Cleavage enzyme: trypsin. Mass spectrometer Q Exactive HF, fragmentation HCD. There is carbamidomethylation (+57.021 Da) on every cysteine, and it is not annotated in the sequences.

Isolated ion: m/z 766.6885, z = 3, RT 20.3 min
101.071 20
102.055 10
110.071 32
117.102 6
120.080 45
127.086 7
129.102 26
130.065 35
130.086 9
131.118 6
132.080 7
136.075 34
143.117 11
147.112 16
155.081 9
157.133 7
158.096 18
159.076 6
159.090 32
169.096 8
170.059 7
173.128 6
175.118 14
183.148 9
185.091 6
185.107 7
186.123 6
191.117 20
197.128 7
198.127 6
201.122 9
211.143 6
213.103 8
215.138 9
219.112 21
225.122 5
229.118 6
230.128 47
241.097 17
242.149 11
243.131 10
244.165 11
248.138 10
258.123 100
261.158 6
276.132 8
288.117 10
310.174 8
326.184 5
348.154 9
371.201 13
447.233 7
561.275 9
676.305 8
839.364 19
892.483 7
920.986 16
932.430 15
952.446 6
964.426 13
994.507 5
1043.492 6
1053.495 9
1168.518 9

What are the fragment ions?
147.112 y1 +K | 310.174 y2 +Y | 447.233 y3 +H | 561.275 y4 +N | 676.305 y5 +D | 839.364 y6 +Y | 952.446 y7 +L | 1053.495 y8 +T | 1168.518 y9 +D | 964.426 y16^2 | 258.123 b2 +WA | 129.102 y1-H2O | 130.086 y1-NH3 | 932.430 y16-CH4SO^2 | 230.128 a2 | 127.086 int(PG-CO) | 155.081 int(PG) | 183.148 int(LP-CO) | 197.128 int(TL-H2O) | 201.122 int(ID-CO) | 211.143 int(LP) | 215.138 int(TL) | 229.118 int(ID) | 110.071 H immonium | 136.075 Y immonium | 159.090 W immonium

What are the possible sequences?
{"WALPGPM(ox)TM(ox)IDTLYDNHYK": "98%"}

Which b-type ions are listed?
b2.

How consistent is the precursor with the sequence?
The calculated m/z equals 766.6905; accordingly, the error equals -2.6 ppm.